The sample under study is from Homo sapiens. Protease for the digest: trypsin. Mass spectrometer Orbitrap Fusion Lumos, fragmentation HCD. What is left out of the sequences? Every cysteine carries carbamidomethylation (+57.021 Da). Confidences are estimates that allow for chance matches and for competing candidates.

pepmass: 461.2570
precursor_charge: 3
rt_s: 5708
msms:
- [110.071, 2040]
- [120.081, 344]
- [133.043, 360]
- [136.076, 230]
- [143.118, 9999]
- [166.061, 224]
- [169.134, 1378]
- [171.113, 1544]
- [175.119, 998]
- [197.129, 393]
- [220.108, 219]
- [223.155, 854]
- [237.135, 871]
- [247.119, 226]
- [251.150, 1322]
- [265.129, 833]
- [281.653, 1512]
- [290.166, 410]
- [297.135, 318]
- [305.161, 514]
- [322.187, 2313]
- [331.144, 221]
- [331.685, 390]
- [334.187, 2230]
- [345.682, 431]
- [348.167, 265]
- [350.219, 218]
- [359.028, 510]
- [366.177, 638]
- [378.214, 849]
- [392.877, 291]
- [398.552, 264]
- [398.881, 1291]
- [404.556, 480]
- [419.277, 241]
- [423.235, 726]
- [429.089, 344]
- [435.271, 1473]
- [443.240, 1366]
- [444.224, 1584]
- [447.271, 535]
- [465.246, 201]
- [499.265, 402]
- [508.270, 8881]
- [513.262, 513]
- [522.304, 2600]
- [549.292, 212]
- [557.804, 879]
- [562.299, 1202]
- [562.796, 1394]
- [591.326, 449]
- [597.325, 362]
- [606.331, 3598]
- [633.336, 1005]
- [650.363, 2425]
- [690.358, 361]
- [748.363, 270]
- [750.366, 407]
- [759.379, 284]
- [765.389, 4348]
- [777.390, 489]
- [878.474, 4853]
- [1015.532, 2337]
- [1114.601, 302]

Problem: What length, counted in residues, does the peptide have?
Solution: The peptide has 12 residues.

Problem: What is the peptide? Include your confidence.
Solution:
* GLPVHLDQSIFR	99%

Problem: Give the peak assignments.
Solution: 175.119 (y1) | 322.187 (y2) | 435.271 (y3) | 522.304 (y4) | 650.363 (y5) | 765.389 (y6) | 878.474 (y7) | 1015.532 (y8) | 508.270 (y8^2+) | 1114.601 (y9) | 557.804 (y9^2+) | 606.331 (y10^2+) | 404.556 (y10^3+) | 171.113 (b2) | 305.161 (y2-NH3) | 633.336 (y5-NH3) | 748.363 (y6-NH3) | 499.265 (y8-H2O^2+) | 549.292 (y9-NH3^2+) | 597.325 (y10-H2O^2+) | 465.246 (b9-H2O^2+) | 143.118 (a2) | 169.134 (internal PV-CO) | 197.129 (internal PV) | 223.155 (internal HL-CO) | 237.135 (internal VH) | 251.150 (internal HL) | 334.187 (internal PVH) | 350.219 (internal VHL) | 366.177 (internal HLD) | 447.271 (internal LPVH) | 562.299 (internal PVHLD) | 690.358 (internal PVHLDQ) | 110.071 (H immonium) | 120.081 (F immonium)